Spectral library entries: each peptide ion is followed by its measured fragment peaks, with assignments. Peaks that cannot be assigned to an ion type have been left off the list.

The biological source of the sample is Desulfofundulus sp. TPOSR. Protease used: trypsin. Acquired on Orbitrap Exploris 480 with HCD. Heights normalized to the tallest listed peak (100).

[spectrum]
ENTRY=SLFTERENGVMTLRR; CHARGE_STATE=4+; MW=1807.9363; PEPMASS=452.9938
       mz INTENSITY       Ion
  104.053         2     Imm-M
  112.087         1  Imm-R-17
  120.081        15     Imm-F
  173.129        51        a2
  175.119         6        y1
  201.124         9        b2
  273.180         1      y4^2
  338.700         2      y5^2
  411.230         4     y10^3
  473.768         2      y8^2
  487.926        22     y12^3
  528.329         2     y4-17
  536.949       100     y13^3
  545.353         1        y4
  574.644         4     y14^3
  607.826         2  y10-17^2
  659.369         3     y5-17
  672.351         4  y11-17^2
  676.391         2        y5
  722.870         5  y12-17^2
Confidence: 99%

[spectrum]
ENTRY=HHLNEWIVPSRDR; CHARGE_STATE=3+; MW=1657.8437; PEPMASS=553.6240
       mz INTENSITY       Ion
  110.072        83     Imm-H
  159.092         9     Imm-W
  175.119        28        y1
  275.130        24        b2
  507.938        64     y12^3
  514.789        14      y8^2
  547.620        11    p-18^3
  547.959        26    p-17^3
  613.309        17     y5-17
  630.334        22        y5
  631.304        13        b5
  636.331        39     y10^2
  692.875       100     y11^2
  712.374         8     y6-17
  761.404        49     y12^2
  817.382         8        b6
  930.459         8        b7
Confidence: 99%

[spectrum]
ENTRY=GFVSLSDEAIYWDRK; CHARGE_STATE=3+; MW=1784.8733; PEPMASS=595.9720
       mz INTENSITY       Ion
  120.081        57     Imm-F
  129.102         6     y1-18
  136.076        25     Imm-Y
  159.113         4 internal VS-28
  173.129        34 internal SL-28
  177.103       100        a2
  187.109         9 internal VS
  201.124        17 internal SL
  203.067         6 internal SD
  205.098        50        b2
  245.078         4 internal DE
  288.157         4 internal SLS
  303.216        17        y2
  304.167         7        b3
  332.110         7 internal SDE
  373.187         4     b4-18
  384.197         4      y5^2
  418.243         9        y3
  540.779         5      y8^2
  598.297         4      y9^2
  604.326        24        y4
  641.809        28     y10^2
  698.351        23     y11^2
  732.864         5  y12-18^2
  733.369         6 y12-18^2 M+1
  741.868        40     y12^2
  742.368        40 y12^2 M+1
  767.386        62        y5
  791.399        14     y13^2
  791.903        15 y13^2 M+1
  880.469        28        y6
  951.510        24        y7
 1080.550        13        y8
 1195.581        11        y9
 1282.612        28       y10
Confidence: 90%

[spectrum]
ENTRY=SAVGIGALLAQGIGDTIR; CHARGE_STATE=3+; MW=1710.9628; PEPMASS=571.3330
       mz INTENSITY       Ion
  101.072        14     Imm-Q
  131.083        20        a2
  159.078        18        b2
  175.120        10        y1
  200.105        16 internal AQ
  299.175        16 internal QGI
  315.168        10        b4
  389.253        22        y3
  556.308        14        b7
  561.301        95        y5
  669.400        11        b8
  674.385        23        y6
  731.409       100        y7
  842.445        19     y8-17
  859.464        37        y8
  930.504        42        y9
 1043.577        22       y10
Confidence: 99%

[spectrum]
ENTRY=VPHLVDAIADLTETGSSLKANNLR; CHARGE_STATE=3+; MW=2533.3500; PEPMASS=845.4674
       mz INTENSITY       Ion
  110.072        48     Imm-H
  169.134        16        a2
  175.120        29        y1
  235.121        36 internal PH
  251.152        42 internal HL
  334.188        35        b3
  358.211        25      y6^2
  447.276        36        b4
  516.286        22        y4
  546.335        22        b5
  580.827        28     y11^2
  587.328        43        y5
  614.340        20  b12-18^2
  715.425        29        y6
  732.395        15        b7
  752.410        21     y14^2
  812.438        49     y23^3
  812.768        88 y23^3 M+1
  836.434        19  y16-18^2
  839.457        19    p-18^3
  839.793        48    p-17^3
  901.994        21     y17^2
  902.494        37 y17^2 M+1
  915.540        19        y8
  937.519        41     y18^2
  995.026        47     y19^2
 1002.572        21        y9
 1031.556        33       b10
 1044.561       100     y20^2
 1059.592        45       y10
 1101.094        41     y21^2
 1101.601        70 y21^2 M+1
 1160.640        43       y11
 1169.637        28     y22^2
 1289.696        32       y12
Confidence: 90%

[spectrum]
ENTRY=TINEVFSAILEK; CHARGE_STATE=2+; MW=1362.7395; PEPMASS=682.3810
       mz INTENSITY       Ion
  102.055         4     Imm-E
  120.081        14     Imm-F
  129.103         8     y1-18
  147.114         7        y1
  187.145       100        a2
  215.140        26        b2
  216.100         8 internal NE-28
  226.084         3 internal NE-18
  228.137         4 internal IN
  243.134         3 internal LE
  244.094        19 internal NE
  258.147         3     y2-18
  272.161         3 internal SAI
  276.155         5        y2
  329.183         9        b3
  343.164         9 internal NEV
  389.242        10        y3
  458.228         8        b4
  502.329         5        y4
  573.365         6        y5
  660.393        19        y6
  673.877         4    p-17^2
  807.465        42        y7
  906.530        22        y8
 1035.581         7        y9
 1149.615        34       y10
 1150.622        37   y10 M+1
Confidence: 99%